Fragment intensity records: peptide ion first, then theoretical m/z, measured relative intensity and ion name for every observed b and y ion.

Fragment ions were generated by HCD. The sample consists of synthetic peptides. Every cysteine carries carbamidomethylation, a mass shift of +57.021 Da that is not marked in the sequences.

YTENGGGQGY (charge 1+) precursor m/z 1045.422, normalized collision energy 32
(182.081, 60) y(1)
(239.103, 31) y(2)
(265.118, 100) b(2)
(367.161, 53) y(3)
(394.161, 33) b(3)
(538.226, 57) y(6)
(565.225, 72) b(5)
(622.247, 24) b(6)
(652.269, 36) y(7)
(679.268, 78) b(7)
(781.311, 12) y(8)
(807.327, 27) b(8)
(864.348, 39) b(9)

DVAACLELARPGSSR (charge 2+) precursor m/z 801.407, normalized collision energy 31
(175.119, 10) y(1)
(215.103, 8) b(2)
(262.151, 2) y(2)
(286.140, 12) b(3)
(349.183, 1) y(3)
(357.177, 6) b(4)
(422.243, 14) y(8)^2+
(486.765, 1) y(9)^2+
(503.257, 24) y(5)
(517.208, 4) b(5)
(543.307, 2) y(10)^2+
(623.322, 4) y(11)^2+
(630.292, 2) b(6)
(658.841, 6) y(12)^2+
(659.358, 3) y(6)
(694.359, 10) y(13)^2+
(714.351, 2) b(14)^2+
(730.395, 2) y(7)
(743.893, 100) y(14)^2+
(759.334, 5) b(7)
(843.480, 3) y(8)
(872.418, 2) b(8)
(972.522, 1) y(9)
(1099.556, 14) b(10)
(1245.637, 2) y(11)
(1316.674, 2) y(12)
(1427.695, 4) b(14)

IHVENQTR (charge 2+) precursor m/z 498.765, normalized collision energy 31
(251.150, 49) b(2)
(350.219, 9) b(3)
(442.223, 92) y(7)^2+
(518.268, 9) y(4)
(647.311, 48) y(5)
(746.379, 100) y(6)
(883.438, 6) y(7)